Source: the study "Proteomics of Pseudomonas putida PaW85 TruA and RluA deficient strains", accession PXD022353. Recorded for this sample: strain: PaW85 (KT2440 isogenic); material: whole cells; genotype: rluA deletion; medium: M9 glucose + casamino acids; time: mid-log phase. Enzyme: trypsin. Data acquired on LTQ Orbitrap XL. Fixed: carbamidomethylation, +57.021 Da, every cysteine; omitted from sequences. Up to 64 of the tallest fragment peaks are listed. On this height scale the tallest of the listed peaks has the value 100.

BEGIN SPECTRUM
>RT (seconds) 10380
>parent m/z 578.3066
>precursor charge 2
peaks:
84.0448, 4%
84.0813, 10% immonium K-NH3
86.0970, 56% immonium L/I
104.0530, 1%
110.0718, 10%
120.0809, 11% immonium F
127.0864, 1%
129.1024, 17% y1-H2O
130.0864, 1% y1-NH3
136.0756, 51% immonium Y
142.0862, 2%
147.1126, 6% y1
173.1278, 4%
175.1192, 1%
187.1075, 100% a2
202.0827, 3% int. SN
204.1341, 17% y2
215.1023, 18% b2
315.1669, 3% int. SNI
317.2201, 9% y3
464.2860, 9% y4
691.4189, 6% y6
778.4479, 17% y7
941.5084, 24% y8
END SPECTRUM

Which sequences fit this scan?
DVYSNIFLGK
Confidence in the match: 0.99

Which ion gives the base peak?
Assignment for m/z 187.1075: a2, i.e. the first 2 residues (DV), charge 1+, minus CO.

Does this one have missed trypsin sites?
No site was missed.

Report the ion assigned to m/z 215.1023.
Identity of m/z 215.1023: b2 - the first 2 residues (DV), charge 1+.

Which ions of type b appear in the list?
b2.